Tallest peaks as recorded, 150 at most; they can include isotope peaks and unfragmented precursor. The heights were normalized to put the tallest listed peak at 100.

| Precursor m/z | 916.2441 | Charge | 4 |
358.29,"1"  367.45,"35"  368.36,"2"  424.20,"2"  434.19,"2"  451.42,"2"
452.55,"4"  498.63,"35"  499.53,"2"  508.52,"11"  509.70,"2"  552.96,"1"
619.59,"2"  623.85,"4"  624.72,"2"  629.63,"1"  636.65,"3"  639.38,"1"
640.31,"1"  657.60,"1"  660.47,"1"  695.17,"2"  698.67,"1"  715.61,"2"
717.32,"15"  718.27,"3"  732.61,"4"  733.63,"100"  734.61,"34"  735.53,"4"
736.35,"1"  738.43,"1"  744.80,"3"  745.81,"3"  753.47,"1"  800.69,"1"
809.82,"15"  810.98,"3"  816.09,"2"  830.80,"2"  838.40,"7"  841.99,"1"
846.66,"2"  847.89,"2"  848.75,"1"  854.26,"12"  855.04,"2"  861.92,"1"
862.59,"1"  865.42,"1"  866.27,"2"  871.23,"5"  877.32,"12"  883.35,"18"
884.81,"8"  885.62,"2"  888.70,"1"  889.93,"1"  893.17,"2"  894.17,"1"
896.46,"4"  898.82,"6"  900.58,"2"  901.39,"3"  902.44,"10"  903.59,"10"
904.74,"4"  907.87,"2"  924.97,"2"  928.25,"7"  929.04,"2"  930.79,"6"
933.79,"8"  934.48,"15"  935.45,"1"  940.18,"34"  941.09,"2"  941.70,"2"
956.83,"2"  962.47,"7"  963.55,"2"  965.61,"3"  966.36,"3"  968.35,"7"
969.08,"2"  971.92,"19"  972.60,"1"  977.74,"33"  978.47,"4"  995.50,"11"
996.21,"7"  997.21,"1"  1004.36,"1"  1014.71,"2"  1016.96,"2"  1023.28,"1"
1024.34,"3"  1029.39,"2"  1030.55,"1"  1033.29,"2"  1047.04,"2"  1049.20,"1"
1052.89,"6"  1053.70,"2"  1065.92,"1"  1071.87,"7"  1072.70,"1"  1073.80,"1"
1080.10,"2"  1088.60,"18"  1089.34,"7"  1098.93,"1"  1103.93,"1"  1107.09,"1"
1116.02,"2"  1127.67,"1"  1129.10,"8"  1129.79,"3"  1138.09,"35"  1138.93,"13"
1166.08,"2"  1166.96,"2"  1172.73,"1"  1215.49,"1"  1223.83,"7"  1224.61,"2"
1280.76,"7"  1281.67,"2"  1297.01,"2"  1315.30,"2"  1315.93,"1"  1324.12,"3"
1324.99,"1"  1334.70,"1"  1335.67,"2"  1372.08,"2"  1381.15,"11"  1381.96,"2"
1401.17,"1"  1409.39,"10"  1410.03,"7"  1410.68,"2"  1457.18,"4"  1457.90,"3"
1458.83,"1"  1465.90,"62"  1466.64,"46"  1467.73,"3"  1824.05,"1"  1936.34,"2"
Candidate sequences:
  (tmtpro)-EK(tmtpro)EPPGWGQGQGEGEVGNNSLGLPQGK(tmtpro) - 0.99
Precursor mass error: +4.2 ppm
Bond coverage: 8 of 26
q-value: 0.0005
Source protein: Transcription factor IIIB 50 kDa subunit (BRF2, Q9HAW0)
Position in protein: 323-349
Protein's organism: Homo sapiens
Fragment matches:
367.45,y4 2+
451.42,y1
452.55,y6 2+
498.63,b3 2+
508.52,y2
509.70,y2 M+1
636.65,y3
715.61,y4-H2O
717.32,b7 2+
733.63,y4
734.61,y4 M+1
809.82,b9 2+
902.44,y15 2+ or b11 2+
977.74,b3-H2O
995.50,b13 2+ or b3

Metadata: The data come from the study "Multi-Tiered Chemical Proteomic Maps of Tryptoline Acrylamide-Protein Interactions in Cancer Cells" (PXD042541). Species sampled: Homo sapiens. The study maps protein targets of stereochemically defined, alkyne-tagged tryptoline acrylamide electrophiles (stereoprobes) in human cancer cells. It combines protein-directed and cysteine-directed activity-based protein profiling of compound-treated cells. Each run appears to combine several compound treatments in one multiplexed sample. Sample conditions: strain: Ramos; material: cells. Digestion protease: trypsin. MS/MS fragmentation: CID. Expect fragment mass errors of up to 0.5 m/z.